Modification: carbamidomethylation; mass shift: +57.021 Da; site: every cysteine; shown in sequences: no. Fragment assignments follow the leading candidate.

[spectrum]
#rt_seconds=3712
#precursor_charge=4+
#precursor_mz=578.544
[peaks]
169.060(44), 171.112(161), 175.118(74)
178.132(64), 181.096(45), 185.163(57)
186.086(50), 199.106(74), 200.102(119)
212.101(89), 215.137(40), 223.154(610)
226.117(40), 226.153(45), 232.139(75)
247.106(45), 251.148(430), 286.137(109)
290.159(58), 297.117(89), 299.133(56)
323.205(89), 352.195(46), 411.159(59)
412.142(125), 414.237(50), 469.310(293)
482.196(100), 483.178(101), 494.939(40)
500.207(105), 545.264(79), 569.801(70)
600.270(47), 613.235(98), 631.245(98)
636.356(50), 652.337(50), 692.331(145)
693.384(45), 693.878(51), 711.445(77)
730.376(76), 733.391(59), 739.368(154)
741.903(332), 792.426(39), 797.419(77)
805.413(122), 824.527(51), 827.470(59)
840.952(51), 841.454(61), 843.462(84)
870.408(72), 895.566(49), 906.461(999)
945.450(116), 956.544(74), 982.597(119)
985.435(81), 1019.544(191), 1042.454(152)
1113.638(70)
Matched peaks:
- y4, 469.310
- y6 +NK, 711.445
- y7 +L, 824.527
- y8 +A, 895.566
- y9 +S, 982.597
- y10 +M, 1113.638
- y12++ +SA, 636.356
- y14++ +PN, 741.903
- y14+++, 494.939
- y15++ +T, 792.426
- y16++ +P, 840.952
- b2 +QG, 186.086
- b5 +QDA, 500.207
- b6 +M, 631.245
- y14-NH3++, 733.391
- b2-NH3, 169.060
- b3-NH3, 297.117
- b4-H2O, 411.159
- b4-NH3, 412.142
- b5-H2O, 482.196
- b5-NH3, 483.178
- b6-H2O, 613.235
- int(PT-CO), 171.112
- int(PT-H2O), 181.096
- int(PT), 199.106
- int(PN), 212.101
- int(KP), 226.153
- int(PNS), 299.133
- int(KPP), 323.205
- y16++ isotope, 841.454
Proposed peptides:
1. QGQDAMPTPNSAMSALNKPPKK, 99%
Mods: none
Formula: C97H163N29O32S2
Share of listed intensity explained: 37%
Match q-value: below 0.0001
Protein match: Microtubule-associated protein RP/EB family member 1 (MAPRE1, A0A671Z0T7)
Organism: Sparus aurata
Measured neutral mass: 2310.147 Da

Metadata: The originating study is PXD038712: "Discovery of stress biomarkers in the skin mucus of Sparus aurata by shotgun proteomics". The sample comes from Sparus aurata. Sample conditions: material: skin mucus; treatment: repeated net-handling. Proteolysis: trypsin. What were the spectra measured on? Q Exactive.